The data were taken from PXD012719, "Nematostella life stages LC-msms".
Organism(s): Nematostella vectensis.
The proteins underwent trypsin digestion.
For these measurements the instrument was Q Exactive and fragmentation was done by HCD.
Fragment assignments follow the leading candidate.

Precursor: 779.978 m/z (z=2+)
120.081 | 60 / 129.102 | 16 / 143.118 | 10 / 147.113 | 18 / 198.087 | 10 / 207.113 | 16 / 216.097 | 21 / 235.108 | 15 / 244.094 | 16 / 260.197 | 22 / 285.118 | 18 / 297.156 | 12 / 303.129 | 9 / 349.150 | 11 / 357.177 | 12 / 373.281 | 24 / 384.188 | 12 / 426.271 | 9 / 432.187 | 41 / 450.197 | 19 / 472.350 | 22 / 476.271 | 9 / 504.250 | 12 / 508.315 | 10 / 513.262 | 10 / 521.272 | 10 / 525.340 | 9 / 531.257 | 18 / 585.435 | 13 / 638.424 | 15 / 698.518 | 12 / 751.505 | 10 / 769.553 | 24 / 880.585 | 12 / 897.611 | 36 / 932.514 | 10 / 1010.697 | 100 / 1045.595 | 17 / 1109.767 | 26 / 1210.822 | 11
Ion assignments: imm. F (120.081), y1-H2O (129.102), y1 (147.113), internal NT-H2O (198.087), a2 (207.113), internal NT (216.097), b2 (235.108), y2 (260.197), internal SNT-H2O (285.118), internal SNT (303.129), b3 (349.150), y3 (373.281), internal LQAL (426.271), b4-H2O (432.187), b4 (450.197), y4 (472.350), b5-H2O (531.257), y5 (585.435), y6 (698.518), y7 (769.553), y8-NH3 (880.585), y8 (897.611), y9 (1010.697), y10 (1109.767), y11 (1210.822)
ID: FSNTVLQALLVLLK
How sure: high
Close rivals: none close
Theoretical neutral mass: 1557.9494 Da; Bond coverage: 12 of 13; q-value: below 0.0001; Protein match: Vesicle-fusing ATPase (NEMVEDRAFT_v1g171134, A7SJ74); Location: 617-630; Measured neutral mass: 1557.941 Da; Residues whose order the peaks leave open: F1-S2